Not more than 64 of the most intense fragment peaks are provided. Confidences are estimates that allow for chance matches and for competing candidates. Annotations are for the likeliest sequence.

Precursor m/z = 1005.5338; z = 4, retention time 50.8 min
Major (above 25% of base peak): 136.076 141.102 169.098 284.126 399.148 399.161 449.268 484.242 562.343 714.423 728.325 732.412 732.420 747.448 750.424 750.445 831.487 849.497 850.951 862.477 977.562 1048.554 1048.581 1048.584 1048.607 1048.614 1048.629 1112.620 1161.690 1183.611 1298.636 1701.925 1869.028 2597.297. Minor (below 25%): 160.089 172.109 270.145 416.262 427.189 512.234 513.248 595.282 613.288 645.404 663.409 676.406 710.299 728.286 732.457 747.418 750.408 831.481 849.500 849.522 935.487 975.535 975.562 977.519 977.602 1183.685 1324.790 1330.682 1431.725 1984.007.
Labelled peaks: y6 (676.406) | y7 (747.448) | y8 (862.477) | y9 (975.535) | y10 (1112.620) | y16++ (850.951) | y19 (1984.007) | y25++ (1298.636) | b2 (449.268) | b3 (562.343) | b4 (663.409) | b5 (750.424) | b6 (849.497) | b7 (977.562) | b8 (1048.584) | b9 (1161.690) | b5-H2O (732.420) | b6-H2O (831.487) | internal PAT (270.145) | internal PAD (284.126) | internal PADD (399.148) | internal PADDL (512.234) | internal PADDLT (613.288) | imm(Y) (136.076)
Putative peptide: [+304.2054]-GSITSVQAIYVPADDLTDPAPATTFAHLDATTVLSR
Probability correct: 0.90
Alternatives: none
Monoisotopic mass: 4018.0842 Da
Cleavages seen: 16 of 35
Measured neutral mass: 4018.106 Da
Residues whose order the peaks leave open: G1-S2, Y10-V11, P12-T17, D18-A20, P21-A26, T31-R36

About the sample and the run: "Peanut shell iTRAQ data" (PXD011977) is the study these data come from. Taxon: Arachis hypogaea. Sample conditions: run type: fraction series; material: shell; extract: high-pH reversed-phase peptide fraction; itraq channels: mixed treatment conditions. Proteins were proteolysed with trypsin. The instrument was TripleTOF 5600.